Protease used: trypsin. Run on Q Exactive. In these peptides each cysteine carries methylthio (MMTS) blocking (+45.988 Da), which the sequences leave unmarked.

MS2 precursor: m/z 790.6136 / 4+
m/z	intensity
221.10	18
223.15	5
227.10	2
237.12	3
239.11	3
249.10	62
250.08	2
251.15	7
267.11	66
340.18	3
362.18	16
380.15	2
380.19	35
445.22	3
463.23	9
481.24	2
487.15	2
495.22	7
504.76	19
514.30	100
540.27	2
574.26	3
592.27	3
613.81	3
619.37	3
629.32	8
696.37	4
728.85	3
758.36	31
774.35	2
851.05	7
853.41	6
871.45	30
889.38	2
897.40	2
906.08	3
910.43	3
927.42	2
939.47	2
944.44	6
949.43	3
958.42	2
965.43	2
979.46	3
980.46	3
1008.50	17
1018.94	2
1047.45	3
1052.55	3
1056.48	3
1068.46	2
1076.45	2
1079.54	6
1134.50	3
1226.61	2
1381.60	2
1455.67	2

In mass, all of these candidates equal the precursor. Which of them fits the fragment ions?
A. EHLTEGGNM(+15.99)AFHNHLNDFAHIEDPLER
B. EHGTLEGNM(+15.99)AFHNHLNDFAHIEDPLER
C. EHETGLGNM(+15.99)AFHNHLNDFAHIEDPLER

(A)
The matched b and y ions number 17 for A, 14 for B and 14 for C.

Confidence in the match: secure, 99%
Peak assignments: 223.15 [int HL-CO], 239.11 [a2], 249.10 [b2-H2O], 251.15 [int HL], 267.11 [b2], 340.18 [int PLE], 362.18 [b3-H2O], 380.19 [b3], 463.23 [b4-H2O], 481.24 [b4], 495.22 [int HIED], 504.76 [y8++], 514.30 [y4], 540.27 [y9++], 592.27 [b5-H2O], 613.81 [y10++], 629.32 [y5], 758.36 [y6], 853.41 [y14++], 871.45 [y7], 910.43 [y15++], 927.42 [y24+++], 958.42 [b17-H2O++], 1008.50 [y8], 1079.54 [y9], 1226.61 [y10], 1381.60 [y24-H2O++], 1455.67 [y12]